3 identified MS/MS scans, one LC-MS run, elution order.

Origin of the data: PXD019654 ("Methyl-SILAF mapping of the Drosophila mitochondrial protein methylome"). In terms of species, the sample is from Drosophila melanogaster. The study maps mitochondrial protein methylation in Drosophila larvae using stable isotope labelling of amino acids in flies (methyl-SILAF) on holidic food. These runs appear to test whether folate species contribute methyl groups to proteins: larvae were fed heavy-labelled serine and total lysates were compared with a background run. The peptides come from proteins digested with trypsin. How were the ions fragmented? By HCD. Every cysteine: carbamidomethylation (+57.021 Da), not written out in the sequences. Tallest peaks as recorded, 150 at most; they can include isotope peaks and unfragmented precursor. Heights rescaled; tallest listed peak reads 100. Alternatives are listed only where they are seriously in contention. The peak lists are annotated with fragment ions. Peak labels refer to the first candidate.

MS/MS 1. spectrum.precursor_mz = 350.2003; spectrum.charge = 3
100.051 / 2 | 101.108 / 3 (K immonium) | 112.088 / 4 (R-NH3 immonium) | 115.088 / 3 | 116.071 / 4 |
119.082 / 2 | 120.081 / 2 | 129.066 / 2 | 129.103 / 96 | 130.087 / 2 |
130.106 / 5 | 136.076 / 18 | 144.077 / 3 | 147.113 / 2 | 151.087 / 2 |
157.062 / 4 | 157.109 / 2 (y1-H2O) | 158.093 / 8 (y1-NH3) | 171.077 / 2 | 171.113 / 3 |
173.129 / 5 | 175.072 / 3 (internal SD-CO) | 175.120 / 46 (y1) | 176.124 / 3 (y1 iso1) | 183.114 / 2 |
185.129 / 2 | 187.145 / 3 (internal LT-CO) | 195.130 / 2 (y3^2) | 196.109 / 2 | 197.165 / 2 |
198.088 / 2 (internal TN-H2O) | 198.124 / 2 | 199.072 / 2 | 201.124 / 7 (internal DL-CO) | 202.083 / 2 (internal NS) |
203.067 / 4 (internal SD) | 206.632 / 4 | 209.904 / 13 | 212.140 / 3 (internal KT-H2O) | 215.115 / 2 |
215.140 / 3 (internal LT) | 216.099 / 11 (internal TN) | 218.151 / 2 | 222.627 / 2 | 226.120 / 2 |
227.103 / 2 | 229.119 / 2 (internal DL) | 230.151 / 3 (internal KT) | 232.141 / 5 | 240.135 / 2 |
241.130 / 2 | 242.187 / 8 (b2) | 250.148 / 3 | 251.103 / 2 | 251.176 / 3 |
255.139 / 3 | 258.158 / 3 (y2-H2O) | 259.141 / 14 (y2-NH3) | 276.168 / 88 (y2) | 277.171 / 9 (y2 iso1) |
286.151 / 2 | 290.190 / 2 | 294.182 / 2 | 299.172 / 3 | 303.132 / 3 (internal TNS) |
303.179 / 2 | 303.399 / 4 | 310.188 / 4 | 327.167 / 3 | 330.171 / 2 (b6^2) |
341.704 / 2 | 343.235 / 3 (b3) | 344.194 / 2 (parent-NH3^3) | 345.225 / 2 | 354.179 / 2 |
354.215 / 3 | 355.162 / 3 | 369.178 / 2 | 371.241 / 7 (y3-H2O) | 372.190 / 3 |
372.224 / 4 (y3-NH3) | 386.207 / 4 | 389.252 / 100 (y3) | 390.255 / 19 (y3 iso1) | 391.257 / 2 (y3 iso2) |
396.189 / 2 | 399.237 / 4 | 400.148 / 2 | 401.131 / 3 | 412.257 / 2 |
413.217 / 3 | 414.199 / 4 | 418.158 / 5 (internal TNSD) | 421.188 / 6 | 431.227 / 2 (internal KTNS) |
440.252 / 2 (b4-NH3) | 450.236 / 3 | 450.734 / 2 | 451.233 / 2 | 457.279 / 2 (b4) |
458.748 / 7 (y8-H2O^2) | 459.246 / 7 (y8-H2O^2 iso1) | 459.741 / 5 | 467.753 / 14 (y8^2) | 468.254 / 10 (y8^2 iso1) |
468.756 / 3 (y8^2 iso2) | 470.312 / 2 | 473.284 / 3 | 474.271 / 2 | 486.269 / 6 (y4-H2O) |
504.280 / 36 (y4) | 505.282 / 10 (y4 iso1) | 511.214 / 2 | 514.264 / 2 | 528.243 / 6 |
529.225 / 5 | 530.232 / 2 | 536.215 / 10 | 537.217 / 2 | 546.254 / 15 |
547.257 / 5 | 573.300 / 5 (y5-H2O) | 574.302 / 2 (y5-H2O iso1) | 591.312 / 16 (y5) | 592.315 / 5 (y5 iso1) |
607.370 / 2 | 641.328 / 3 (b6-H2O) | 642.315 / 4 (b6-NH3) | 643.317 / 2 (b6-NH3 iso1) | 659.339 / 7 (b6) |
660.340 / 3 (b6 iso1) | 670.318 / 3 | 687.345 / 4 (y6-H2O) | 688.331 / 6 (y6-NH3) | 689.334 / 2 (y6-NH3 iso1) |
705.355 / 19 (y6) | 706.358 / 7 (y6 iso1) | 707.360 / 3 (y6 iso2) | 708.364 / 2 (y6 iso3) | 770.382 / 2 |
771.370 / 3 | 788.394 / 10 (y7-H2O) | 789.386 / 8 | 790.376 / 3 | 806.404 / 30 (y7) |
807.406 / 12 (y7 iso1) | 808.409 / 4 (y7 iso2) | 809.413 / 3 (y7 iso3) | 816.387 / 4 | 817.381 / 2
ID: IKTNSDLTR as its M+1 isotope (prob. 99%)
Modified residues: none | Formula: C43H78N14O16 | Theoretical neutral mass: 1046.5720 Da | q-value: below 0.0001 | Observed mass: 1047.579 Da (M+1 peak)

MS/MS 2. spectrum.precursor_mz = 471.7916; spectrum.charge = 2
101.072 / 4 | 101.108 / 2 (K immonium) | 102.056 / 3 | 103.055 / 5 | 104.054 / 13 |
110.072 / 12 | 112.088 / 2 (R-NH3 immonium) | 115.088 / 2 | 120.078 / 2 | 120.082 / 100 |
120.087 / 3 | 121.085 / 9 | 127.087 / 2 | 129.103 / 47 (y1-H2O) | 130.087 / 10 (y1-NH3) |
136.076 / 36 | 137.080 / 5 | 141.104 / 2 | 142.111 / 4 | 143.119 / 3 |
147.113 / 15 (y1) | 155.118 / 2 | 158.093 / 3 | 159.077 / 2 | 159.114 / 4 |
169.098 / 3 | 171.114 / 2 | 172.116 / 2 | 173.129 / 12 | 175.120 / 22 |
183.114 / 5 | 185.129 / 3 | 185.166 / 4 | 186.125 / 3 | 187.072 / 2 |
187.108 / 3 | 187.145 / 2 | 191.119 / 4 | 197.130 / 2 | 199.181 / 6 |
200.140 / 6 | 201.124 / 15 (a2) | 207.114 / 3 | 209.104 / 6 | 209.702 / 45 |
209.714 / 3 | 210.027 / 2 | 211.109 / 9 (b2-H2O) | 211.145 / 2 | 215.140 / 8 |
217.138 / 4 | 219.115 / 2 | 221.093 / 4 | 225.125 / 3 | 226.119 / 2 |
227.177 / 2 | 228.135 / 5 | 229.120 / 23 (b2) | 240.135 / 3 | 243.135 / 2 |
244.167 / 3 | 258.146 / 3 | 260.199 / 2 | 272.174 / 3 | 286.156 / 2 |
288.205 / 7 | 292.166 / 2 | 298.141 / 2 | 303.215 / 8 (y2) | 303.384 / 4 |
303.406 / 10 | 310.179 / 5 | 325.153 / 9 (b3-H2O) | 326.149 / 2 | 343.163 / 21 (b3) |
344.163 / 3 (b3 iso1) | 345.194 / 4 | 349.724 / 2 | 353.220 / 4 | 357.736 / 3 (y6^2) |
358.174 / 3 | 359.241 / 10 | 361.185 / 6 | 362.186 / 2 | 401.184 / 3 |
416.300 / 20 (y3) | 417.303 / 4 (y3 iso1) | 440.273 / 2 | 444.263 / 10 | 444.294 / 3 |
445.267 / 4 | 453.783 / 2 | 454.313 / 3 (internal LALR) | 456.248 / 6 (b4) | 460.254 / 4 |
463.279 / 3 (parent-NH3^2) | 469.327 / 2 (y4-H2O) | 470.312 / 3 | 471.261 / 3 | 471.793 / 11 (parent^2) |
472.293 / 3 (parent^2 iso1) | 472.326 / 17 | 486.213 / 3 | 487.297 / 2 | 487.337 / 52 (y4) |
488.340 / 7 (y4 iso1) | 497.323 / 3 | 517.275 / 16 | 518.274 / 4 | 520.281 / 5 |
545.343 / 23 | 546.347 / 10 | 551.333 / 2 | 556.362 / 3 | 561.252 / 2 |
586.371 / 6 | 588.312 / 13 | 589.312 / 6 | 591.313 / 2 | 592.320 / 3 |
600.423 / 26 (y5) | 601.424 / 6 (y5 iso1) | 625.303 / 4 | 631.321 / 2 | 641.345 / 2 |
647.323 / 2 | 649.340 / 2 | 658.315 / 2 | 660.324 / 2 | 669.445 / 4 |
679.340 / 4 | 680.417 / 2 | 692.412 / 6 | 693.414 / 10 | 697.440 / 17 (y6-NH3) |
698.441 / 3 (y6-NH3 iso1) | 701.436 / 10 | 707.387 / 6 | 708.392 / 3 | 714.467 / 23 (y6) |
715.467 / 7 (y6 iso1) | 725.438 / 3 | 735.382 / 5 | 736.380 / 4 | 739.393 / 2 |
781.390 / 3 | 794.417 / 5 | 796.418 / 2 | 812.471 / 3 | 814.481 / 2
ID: [Formyl]-SLNLALRK (prob. 85%)
Modified residues: formylation on the N-terminus | Formula: C41H75N13O12 | Theoretical neutral mass: 941.5658 Da | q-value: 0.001 | Source protein: Probable isocitrate dehydrogenase [NAD] subunit alpha, mitochondrial (Idh3a, Q9VWH4) | Observed mass: 941.569 Da

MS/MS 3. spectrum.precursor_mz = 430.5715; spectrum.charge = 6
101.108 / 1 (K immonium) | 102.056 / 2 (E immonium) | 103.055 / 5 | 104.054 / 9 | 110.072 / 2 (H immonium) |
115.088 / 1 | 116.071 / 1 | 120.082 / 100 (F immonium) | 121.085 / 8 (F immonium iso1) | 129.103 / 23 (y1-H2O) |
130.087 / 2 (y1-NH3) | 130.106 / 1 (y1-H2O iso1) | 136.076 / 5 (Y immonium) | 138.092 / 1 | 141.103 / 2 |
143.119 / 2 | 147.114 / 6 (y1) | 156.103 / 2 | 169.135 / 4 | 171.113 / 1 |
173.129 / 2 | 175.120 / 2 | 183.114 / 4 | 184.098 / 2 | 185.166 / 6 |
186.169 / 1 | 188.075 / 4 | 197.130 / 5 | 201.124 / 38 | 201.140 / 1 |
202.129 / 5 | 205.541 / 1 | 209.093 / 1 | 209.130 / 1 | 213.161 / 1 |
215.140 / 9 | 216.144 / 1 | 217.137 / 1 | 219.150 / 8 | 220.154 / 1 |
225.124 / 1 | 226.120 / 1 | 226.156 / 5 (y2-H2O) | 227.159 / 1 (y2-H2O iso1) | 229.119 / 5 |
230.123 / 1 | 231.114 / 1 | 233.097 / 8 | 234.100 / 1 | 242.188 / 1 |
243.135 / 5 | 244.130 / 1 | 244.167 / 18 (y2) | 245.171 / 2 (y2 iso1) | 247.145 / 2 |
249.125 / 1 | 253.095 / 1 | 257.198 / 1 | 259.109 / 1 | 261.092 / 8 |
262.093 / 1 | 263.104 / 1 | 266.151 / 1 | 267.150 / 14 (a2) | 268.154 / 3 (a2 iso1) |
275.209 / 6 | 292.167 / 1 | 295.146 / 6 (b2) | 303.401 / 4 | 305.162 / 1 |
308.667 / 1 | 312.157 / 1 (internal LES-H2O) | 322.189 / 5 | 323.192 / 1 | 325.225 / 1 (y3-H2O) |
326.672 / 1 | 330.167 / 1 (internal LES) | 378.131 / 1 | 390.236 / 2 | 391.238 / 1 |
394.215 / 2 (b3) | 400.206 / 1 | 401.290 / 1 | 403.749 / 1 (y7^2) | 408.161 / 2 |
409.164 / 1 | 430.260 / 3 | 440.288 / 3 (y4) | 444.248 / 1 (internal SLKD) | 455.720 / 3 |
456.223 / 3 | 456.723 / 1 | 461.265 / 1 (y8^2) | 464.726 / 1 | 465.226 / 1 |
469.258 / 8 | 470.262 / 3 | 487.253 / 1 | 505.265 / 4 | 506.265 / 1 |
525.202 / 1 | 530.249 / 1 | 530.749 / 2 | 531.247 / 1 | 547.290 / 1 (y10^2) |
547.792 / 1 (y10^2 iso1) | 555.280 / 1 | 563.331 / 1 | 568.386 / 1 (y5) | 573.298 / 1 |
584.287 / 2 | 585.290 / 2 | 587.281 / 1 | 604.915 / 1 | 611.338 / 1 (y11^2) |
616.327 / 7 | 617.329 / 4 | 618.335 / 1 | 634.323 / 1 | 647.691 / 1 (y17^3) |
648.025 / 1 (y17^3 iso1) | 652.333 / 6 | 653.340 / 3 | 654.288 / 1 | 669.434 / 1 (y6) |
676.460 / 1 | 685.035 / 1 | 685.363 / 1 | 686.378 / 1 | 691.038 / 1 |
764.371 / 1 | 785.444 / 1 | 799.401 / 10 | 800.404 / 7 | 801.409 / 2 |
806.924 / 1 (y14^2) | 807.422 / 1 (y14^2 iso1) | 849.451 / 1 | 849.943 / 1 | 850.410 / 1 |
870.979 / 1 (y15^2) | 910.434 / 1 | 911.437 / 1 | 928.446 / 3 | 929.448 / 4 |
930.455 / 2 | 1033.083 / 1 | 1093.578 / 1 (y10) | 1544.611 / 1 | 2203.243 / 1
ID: FFVLESLKDLYKGDDHTKPVPK as its M+2 isotope (prob. 90%)
Modified residues: none | Formula: C121H186N28O34 | Theoretical neutral mass: 2575.3686 Da | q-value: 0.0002 | Source protein: Citrate transport protein (sea, Q7KSQ0) | Observed mass: 2577.385 Da (M+2 peak)